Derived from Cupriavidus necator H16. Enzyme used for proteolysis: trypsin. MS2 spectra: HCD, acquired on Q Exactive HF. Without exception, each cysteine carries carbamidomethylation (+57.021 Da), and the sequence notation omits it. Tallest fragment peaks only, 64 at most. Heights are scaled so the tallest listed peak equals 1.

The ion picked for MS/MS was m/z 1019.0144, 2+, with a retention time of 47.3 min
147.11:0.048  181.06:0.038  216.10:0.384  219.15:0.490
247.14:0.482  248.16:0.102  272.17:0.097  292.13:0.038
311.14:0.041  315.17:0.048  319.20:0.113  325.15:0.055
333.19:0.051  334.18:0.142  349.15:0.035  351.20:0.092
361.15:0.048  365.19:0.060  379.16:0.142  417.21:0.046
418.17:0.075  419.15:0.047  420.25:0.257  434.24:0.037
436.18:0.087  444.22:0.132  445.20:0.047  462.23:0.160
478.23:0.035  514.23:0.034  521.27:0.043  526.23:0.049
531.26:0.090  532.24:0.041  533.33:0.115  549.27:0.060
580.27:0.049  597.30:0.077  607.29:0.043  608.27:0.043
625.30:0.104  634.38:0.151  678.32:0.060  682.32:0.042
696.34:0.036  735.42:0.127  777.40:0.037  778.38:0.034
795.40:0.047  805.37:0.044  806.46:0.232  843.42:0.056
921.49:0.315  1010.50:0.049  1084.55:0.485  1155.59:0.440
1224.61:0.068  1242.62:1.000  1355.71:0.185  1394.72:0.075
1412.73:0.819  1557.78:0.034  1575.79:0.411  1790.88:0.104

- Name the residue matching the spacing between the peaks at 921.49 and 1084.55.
  Between the peaks lies a gap of 163.06, matching tyrosine (Y), for which the residue mass is 163.06.

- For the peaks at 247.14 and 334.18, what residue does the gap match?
  For a gap of 87.04, the match is serine (S), with residue mass 87.03.

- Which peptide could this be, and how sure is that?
  FVSQYGLSAYDATTLTATK, very strong

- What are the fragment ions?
  147.11: y1 | 216.10: internal SQ | 219.15: a2 | 247.14: b2 | 248.16: y2 | 292.13: internal QY | 315.17: internal VSQ | 319.20: y3 | 334.18: b3 | 349.15: internal QYG | 361.15: internal SQY-H2O | 379.16: internal SQY | 420.25: y4 | 434.24: a4 | 436.18: internal SQYG | 444.22: b4-H2O | 445.20: b4-NH3 | 462.23: b4 | 478.23: internal VSQY | 533.33: y5 | 597.30: a5 | 607.29: b5-H2O | 608.27: b5-NH3 | 625.30: b5 | 634.38: y6 | 682.32: b6 | 735.42: y7 | 777.40: b7-H2O | 778.38: b7-NH3 | 795.40: b7 | 806.46: y8 | 843.42: y16-H2O++ | 921.49: y9 | 1010.50: precursor-NH3++ | 1084.55: y10 | 1155.59: y11 | 1224.61: y12-H2O | 1242.62: y12 | 1355.71: y13 | 1394.72: y14-H2O | 1412.73: y14 | 1557.78: y15-H2O | 1575.79: y15 | 1790.88: y17

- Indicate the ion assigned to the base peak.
  The ion y12 gives the peak at m/z 1242.62; it corresponds to the last 12 residues (SAYDATTLTATK), charge 1+.